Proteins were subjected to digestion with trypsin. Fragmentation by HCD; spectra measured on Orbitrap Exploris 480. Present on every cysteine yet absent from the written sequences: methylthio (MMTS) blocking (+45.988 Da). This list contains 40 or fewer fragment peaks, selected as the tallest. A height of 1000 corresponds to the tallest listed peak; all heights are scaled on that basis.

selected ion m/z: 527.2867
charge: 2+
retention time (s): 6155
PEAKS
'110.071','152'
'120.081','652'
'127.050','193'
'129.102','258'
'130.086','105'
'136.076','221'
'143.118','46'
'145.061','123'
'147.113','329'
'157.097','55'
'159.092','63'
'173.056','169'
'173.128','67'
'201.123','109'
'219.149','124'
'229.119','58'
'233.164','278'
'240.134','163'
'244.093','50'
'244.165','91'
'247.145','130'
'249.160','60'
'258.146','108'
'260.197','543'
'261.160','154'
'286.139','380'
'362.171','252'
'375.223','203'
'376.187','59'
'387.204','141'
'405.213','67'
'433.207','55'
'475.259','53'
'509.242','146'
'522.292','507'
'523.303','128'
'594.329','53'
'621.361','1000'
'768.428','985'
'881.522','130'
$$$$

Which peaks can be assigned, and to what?
immonium F 120.081; y1-H2O 129.102; y1-NH3 130.086; a2 145.061; y1 147.113; b2 173.056; internal DL-CO 201.123; internal FV-CO 219.149; internal DL 229.119; internal LF-CO 233.164; internal FV 247.145; a3 258.146; y2 260.197; internal LF 261.160; b3 286.139; internal VFD 362.171; y3 375.223; internal DLF 376.187; a4 405.213; b4 433.207; internal DLFV 475.259; internal FVFD 509.242; y4 522.292; y5 621.361; y6 768.428

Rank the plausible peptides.
1. GDLFVFDLK	very high

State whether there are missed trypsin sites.
No site was missed.

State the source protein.
Beta-mannosidase (Manba, Q4FZV0), residues 812 to 820.

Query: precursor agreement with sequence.
Error +4.4 ppm vs. calculated m/z 527.2844.

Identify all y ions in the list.
y1, y2, y3, y4, y5 and y6.